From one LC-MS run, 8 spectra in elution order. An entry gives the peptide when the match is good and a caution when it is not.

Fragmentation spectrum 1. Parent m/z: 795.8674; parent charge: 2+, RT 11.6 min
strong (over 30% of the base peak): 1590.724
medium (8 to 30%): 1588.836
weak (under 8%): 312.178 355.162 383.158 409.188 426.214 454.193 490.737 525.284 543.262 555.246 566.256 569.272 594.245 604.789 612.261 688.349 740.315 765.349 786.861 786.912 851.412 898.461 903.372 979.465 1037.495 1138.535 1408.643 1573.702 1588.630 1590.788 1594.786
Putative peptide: [Glu->pyro-Glu]-EAAEATGQYYVNHR (75%)
Fragment annotation: y2 (312.178), a4 (355.162), b4 (383.158), y3-NH3 (409.188), y3 (426.214), b5 (454.193), y4 (525.284), b6 (555.246), y9 2+ (569.272), b7-H2O (594.245), y10 2+ (604.789), b7 (612.261), y5 (688.349), b8 (740.315), p-H2O 2+ (786.861), y6 (851.412), b9 (903.372), y7 (979.465), y12 (1408.643), p (1590.724)

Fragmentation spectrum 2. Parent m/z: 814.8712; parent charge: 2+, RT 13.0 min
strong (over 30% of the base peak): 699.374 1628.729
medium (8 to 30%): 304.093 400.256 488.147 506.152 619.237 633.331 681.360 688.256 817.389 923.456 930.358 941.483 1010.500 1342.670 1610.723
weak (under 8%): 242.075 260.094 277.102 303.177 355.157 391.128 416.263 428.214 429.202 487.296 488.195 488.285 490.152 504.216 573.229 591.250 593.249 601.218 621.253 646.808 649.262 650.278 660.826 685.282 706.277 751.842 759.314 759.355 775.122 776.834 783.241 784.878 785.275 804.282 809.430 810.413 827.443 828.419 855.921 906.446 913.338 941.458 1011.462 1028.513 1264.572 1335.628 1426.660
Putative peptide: DSGMDLS[Dehydrated]NQPDAIQR (70%)
Fragment annotation: b3-H2O (242.075), y2 (303.177), int. GMD (304.093), b4 (391.128), y3 (416.263), int. DAIQ (428.214), y4 (487.296), b5-H2O (488.147), b5 (506.152), b6-H2O (601.218), b6 (619.237), y6-H2O (681.360), b7 (688.256), y6 (699.374), b8-NH3 (785.275), y7-H2O (809.430), y7-NH3 (810.413), y7 (827.443), b9-NH3 (913.338), y8-H2O (923.456), b9 (930.358), y8 (941.483), y9 (1010.500), y13 (1426.660), p (1628.729)

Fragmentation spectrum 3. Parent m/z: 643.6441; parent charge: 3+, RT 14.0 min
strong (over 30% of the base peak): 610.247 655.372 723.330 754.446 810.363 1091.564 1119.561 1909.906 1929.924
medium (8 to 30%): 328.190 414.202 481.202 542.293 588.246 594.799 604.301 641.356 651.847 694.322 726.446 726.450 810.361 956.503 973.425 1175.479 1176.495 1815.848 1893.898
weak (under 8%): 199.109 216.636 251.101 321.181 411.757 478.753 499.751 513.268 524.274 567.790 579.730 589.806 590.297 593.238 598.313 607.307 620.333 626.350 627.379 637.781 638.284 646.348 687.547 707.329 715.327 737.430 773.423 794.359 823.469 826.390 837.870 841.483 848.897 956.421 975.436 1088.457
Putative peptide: LKN[Deamidated]GQLVSDYSIEC[Carbamidomethyl]SSK (90%)
Elemental formula: C81H133N21O31S | Calculated mass: 1927.9197 Da | Error: -4.8 ppm | Backbone bonds with an ion: 11 of 16 | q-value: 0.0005 | Species: Akkermansia muciniphila | Order taken from the database: K2-Q5, S15-K17
Fragment annotation: b4-NH3 2+ (199.109), int. YS (251.101), y3 (321.181), b6 2+ (328.190), b9 2+ (478.753), y4 (481.202), b5-H2O (524.274), b5 (542.293), y10-NH3 2+ (579.730), y10 2+ (588.246), b11-H2O 2+ (594.799), y5 (610.247), a6 (627.379), y11 2+ (637.781), y11 2+ M+1 (638.284), b6 (655.372), y12 2+ (694.322), y6 (723.330), a7 (726.450), b7 (754.446), y7 (810.363), b8-H2O (823.469), b8 (841.483), b9 (956.503), y8 (973.425), y9 (1088.457), a10 (1091.564), b10 (1119.561), y10 (1175.479), y16 (1815.848)

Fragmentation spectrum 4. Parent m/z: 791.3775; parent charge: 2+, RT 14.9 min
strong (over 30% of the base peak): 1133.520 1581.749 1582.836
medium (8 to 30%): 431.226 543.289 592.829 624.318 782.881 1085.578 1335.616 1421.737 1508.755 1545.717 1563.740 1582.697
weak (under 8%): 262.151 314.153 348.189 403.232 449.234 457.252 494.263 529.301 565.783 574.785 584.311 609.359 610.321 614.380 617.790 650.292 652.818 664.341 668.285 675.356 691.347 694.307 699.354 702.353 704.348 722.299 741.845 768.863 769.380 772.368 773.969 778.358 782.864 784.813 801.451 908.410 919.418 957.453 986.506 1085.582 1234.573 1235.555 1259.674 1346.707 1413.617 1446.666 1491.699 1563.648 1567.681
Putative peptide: VFTTPQEDW[Dioxidation]AISR (85%)
Elemental formula: C70H104N18O24 | Calculated mass: 1580.7471 Da | Error: -4.2 ppm | Backbone bonds with an ion: 7 of 12 | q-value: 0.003 | Species: Akkermansia muciniphila | Order taken from the database: P5-Q6, E7-D8, W9-I11, S12-R13
Fragment annotation: y2 (262.151), b3 (348.189), b4-H2O (431.226), b4 (449.234), y10 2+ (617.790), y5 (664.341), y12 2+ (741.845), p-NH3 2+ (782.864), y7 (908.410), y9 (1133.520), y10 (1234.573), y11 (1335.616), p (1581.749)

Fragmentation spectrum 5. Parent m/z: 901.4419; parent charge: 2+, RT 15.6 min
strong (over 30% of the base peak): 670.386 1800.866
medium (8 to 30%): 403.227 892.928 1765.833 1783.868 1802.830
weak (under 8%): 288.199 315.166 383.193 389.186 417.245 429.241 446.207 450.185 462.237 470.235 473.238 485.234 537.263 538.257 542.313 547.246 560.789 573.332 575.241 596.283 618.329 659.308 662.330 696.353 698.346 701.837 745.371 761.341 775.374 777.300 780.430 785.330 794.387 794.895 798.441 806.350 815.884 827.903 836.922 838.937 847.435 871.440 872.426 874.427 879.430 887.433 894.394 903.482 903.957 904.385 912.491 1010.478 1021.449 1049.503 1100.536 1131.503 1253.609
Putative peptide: unknown

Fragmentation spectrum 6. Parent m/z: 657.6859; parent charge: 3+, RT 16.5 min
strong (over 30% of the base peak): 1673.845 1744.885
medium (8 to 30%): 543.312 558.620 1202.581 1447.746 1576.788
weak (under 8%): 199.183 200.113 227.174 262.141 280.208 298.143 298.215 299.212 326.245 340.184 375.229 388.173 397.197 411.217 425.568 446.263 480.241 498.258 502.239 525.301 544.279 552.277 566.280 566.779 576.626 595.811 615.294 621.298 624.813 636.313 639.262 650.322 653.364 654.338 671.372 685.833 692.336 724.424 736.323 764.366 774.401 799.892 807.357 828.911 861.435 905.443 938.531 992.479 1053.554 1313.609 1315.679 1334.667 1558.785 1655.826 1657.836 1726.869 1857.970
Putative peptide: IIAPEISGHDAT[Dehydrated]LQPAIDK (75%); alternatively IIAPEISGHD[Dehydrated]ATLQPAIDK (10%)
Species: Akkermansia muciniphila
Fragment annotation (first sequence): a2 (199.183), b2 (227.174), y2 (262.141), b3 (298.215), int. PEI (340.184), y4 (446.263), y5-H2O (525.301), y5 (543.312), y16 3+ (558.620), y11 2+ (595.811), int. PEISGH (621.298), y6-H2O (653.364), y6-NH3 (654.338), y6 (671.372), b7 (724.424), y16-NH3 2+ (828.911), y9 (938.531), y10 (1053.554), y13 (1334.667), y14 (1447.746), y15-H2O (1558.785), y15 (1576.788), y16-H2O (1655.826), y16 (1673.845), y17-H2O (1726.869), y17 (1744.885), y18 (1857.970)

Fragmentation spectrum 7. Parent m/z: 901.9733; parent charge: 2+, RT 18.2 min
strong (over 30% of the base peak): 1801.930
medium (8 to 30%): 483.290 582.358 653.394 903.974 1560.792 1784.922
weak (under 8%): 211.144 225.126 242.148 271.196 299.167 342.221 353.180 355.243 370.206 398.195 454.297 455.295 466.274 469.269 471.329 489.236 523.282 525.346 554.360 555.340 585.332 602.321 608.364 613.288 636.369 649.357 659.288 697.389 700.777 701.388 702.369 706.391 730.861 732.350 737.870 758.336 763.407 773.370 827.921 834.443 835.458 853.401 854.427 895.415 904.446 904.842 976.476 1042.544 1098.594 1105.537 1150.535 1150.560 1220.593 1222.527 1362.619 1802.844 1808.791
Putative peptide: LQIGAVASNNAGGNFAGLK as its M+1 isotope (75%); alternatively LQIGAVASNN[Deamidated]AGGNFAGLK (5%)
Species: Akkermansia muciniphila
Fragment annotation (first sequence): b2-NH3 (225.126), b2 (242.148), int. QIG (299.167), int. QIGA (370.206), a5 (455.295), b5 (483.290), a6 (554.360), b6 (582.358), b7-NH3 (636.369), y6 (649.357), b7 (653.394), y7 (706.391), y8 (763.407), y9 (834.443), y13 (1220.593), y17 (1560.792)

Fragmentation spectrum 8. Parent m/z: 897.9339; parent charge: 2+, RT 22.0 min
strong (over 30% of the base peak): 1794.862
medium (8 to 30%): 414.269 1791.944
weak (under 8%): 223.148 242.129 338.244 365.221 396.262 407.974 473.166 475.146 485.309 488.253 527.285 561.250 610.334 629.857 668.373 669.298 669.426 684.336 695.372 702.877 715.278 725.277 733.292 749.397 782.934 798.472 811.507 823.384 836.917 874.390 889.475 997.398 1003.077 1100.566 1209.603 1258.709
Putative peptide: PEDMLM[Oxidation]TYEALAPLGK (90%)
Elemental formula: C79H127N17O26S2 | Calculated mass: 1793.8580 Da | Error: -2.6 ppm | Backbone bonds with an ion: 7 of 15 | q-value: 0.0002 | Species: Akkermansia muciniphila | Order taken from the database: P1-M4, T7-Y8, A10-L11, P13-K16
Fragment annotation: y4-H2O (396.262), y4 (414.269), b4 (473.166), y5 (485.309), y7 (669.426), b6-H2O (715.278), b6 (733.292), y8 (798.472), b8 (997.398), y11 (1209.603), p (1794.862)

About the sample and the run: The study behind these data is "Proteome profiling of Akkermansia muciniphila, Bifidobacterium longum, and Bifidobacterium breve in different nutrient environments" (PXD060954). The biological source of the sample is Akkermansia muciniphila ATCC BAA-835. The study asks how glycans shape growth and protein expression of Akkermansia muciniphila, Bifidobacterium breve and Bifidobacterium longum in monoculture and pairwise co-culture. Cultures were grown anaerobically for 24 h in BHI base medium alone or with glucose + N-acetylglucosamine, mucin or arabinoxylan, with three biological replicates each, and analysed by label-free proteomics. Cell pellets lysed in 8 M urea, reduced, FASP alkylation and trypsin digestion, C18 ZipTip desalting; nanoElute C18 (25 cm Aurora) separation on a timsTOF Pro in positive DDA-PASEF mode; spectral counting (NSAF) quantification. Recorded for this sample: strain: ATCC BAA-835; treatment: monoculture; medium: BHI base medium; material: cell pellet; time: 24 h. The proteins had been digested by trypsin. For these measurements the instrument was timsTOF Pro.